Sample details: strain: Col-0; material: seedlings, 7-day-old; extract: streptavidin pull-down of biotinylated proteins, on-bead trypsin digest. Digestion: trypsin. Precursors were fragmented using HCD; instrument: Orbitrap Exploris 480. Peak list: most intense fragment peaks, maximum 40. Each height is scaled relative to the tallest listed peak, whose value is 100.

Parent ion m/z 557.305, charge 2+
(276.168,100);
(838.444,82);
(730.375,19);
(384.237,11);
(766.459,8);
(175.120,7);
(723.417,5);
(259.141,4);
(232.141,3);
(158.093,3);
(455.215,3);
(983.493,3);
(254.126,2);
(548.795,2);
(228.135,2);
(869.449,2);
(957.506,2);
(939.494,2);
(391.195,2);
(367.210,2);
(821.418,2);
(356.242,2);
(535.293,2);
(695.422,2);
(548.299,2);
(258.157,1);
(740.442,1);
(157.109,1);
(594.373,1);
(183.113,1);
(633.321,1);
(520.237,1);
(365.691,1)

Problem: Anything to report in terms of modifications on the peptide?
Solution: No modifications to list.

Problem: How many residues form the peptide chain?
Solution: Number of residues: 9.

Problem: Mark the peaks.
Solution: 175.120 -> y1, 276.168 -> y2, 391.195 -> y3, 520.237 -> y4, 633.321 -> y5, 730.375 -> y6, 365.691 -> y6(2+), 228.135 -> b2, 384.237 -> b3, 594.373 -> b5, 723.417 -> b6, 838.444 -> b7, 939.494 -> b8, 157.109 -> y1-H2O, 158.093 -> y1-NH3, 258.157 -> y2-H2O, 259.141 -> y2-NH3, 869.449 -> y7-NH3, 983.493 -> y8-NH3, 367.210 -> b3-NH3, 232.141 -> b4-H2O(2+), 821.418 -> b7-NH3, 356.242 -> a3, 695.422 -> a6, 548.299 -> parent-H2O(2+), 548.795 -> parent-NH3(2+), 455.215 -> int PLED

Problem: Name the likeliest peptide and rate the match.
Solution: LNRPLEDTR, 0.99